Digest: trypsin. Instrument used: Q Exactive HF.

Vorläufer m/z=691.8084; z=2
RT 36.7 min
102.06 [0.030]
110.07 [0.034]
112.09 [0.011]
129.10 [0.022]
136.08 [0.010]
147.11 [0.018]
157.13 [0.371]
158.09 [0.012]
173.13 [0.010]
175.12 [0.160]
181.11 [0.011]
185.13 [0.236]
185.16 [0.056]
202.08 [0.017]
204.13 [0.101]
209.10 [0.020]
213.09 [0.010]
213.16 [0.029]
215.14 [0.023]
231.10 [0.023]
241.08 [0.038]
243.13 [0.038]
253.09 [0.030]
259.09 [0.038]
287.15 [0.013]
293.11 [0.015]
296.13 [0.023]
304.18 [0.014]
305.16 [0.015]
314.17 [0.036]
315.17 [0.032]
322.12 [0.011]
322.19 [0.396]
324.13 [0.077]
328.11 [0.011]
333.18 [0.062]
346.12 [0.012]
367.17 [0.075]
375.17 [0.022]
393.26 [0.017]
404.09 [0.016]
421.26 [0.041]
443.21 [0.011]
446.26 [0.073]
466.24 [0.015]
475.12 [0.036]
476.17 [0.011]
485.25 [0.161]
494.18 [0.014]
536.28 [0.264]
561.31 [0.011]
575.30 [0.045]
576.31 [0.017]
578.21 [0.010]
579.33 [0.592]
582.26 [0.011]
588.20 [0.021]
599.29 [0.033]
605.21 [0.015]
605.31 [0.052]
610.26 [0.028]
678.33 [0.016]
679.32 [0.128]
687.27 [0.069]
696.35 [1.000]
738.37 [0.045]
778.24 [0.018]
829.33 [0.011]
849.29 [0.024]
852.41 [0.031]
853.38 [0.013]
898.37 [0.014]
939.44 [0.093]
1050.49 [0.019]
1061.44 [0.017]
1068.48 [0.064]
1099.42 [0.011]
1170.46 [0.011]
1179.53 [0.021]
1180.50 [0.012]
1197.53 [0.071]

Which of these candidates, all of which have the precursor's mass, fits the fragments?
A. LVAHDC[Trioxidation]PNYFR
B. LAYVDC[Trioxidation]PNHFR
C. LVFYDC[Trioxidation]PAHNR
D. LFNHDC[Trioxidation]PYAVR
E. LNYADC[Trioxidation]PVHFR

Candidate A: LVAHDC[Trioxidation]PNYFR.

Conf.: 0.90
Marked peaks:
ion	m/z
H immonium	110.07
R-NH3 immonium	112.09
Y immonium	136.08
y1-NH3	158.09
y1	175.12
internal AH-CO	181.11
a2	185.16
internal AH	209.10
b2	213.16
internal HD	253.09
y2-H2O	304.18
y2-NH3	305.16
y2	322.19
internal AHD	324.13
internal PNY	375.17
a4	393.26
internal HDC[Trioxidation]	404.09
b4	421.26
internal AHDC[Trioxidation]	475.12
y3	485.25
b5	536.28
y4	599.29
y5-NH3	679.32
b6	687.27
y5	696.35
b8	898.37
b9	1061.44
y8	1099.42
y9	1170.46